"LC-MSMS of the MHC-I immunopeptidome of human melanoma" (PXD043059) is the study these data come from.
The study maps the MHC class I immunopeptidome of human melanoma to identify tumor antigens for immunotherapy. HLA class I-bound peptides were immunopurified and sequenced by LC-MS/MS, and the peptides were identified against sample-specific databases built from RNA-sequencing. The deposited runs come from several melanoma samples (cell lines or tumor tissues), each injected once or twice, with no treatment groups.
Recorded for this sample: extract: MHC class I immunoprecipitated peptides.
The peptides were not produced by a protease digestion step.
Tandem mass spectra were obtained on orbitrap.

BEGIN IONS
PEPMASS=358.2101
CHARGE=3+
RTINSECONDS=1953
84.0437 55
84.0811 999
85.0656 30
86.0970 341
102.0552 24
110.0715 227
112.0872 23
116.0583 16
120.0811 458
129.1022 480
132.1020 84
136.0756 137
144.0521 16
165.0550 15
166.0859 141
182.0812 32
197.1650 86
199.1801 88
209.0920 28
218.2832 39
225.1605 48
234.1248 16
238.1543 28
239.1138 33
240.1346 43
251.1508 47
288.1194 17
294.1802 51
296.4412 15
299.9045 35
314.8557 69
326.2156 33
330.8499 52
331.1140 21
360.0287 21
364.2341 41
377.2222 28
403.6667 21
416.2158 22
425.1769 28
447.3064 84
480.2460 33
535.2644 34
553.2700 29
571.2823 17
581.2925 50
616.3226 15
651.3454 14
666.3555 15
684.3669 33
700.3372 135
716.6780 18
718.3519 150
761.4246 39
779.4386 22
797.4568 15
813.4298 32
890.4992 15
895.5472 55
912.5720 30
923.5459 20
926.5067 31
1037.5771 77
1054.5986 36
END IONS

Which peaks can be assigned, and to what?
84.0437 imm. E-H2O
84.0811 imm. K-NH3
86.0970 imm. L/I
102.0552 imm. E
110.0715 imm. H
120.0811 imm. F
166.0859 y1
225.1605 b2-NH3
238.1543 b4-NH3^2+
288.1194 int TGE
294.1802 y2
364.2341 int IIH
416.2158 int TGEK
425.1769 int HTGE
480.2460 y4
581.2925 y5
700.3372 y6-H2O
718.3519 y6
761.4246 b7-H2O
779.4386 b7
813.4298 y7-H2O
890.4992 b8-NH3
926.5067 y8-H2O

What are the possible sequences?
KIIHTGEKF
Confidence in the match: confident

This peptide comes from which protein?
Zinc finger protein 492 (ZNF492, Q9P255), residues 300 to 308 (other genes whose proteins hold it: 2).